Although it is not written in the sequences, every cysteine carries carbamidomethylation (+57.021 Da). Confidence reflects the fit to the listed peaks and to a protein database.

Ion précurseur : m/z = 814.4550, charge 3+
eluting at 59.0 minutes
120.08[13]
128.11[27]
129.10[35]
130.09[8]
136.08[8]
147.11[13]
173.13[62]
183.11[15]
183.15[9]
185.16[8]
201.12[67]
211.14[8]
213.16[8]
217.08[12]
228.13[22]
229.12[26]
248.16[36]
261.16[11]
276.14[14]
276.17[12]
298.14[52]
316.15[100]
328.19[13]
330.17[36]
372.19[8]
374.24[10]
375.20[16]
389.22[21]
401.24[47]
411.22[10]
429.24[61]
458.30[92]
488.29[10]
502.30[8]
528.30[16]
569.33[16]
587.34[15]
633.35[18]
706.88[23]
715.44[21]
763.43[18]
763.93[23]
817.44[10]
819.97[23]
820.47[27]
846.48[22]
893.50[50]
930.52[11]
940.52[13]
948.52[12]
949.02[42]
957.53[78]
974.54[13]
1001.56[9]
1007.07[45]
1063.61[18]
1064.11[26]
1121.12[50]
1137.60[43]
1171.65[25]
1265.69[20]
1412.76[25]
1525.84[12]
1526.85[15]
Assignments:
- 120.08: imm. F
- 129.10: y_1-H2O
- 130.09: y_1-NH3
- 136.08: imm. Y
- 147.11: y_1
- 173.13: a_2
- 183.11: b_2-H2O
- 183.15: int(PI-CO)
- 185.16: int(LV-CO)
- 201.12: b_2
- 211.14: int(PI)
- 213.16: int(LV)
- 217.08: int(TD)
- 228.13: int(VQ)
- 229.12: int(DL)
- 248.16: y_2
- 261.16: int(FL)
- 276.14: int(QF)
- 298.14: b_3-H2O
- 316.15: b_3
- 328.19: int(DLV)
- 330.17: int(TDL)
- 374.24: int(FLL)
- 375.20: int(VQF)
- 389.22: int(QFL)
- 401.24: a_4
- 411.22: b_4-H2O
- 429.24: b_4
- 458.30: y_4
- 488.29: int(LVQF)
- 502.30: int(QFLL)
- 528.30: b_5
- 569.33: y_5-H2O
- 587.34: y_5
- 633.35: y_10²⁺
- 706.88: y_11²⁺
- 715.44: y_6
- 763.43: y_12²⁺
- 819.97: y_13²⁺
- 820.47: y_13²⁺ iso1
- 846.48: y_7
- 893.50: y_14²⁺
- 948.52: y_15-H2O²⁺
- 949.02: y_15-NH3²⁺
- 957.53: y_15²⁺
- 974.54: y_8
- 1007.07: y_16²⁺
- 1063.61: y_17²⁺
- 1064.11: y_17²⁺ iso1
- 1121.12: y_18²⁺
- 1137.60: y_9
- 1171.65: y_19²⁺
- 1265.69: y_10
- 1412.76: y_11
- 1525.84: y_12
- 1526.85: y_12 iso1
Peptide matches:
  VTDLVQFLLFKYQMKEPITK (confident)
Modified residues: none
Molecular formula: C116H185N25O30S
Error: -0.3 ppm
Share of listed intensity explained: 93%
Backbone bonds with an ion: 18 of 19
Taxon: Homo sapiens
Precursor neutral mass: 2440.343 Da
Stretches of unproven order: P17-I18

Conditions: Taxonomy: Homo sapiens. Cleavage enzyme: trypsin. Fragmentation technique: HCD.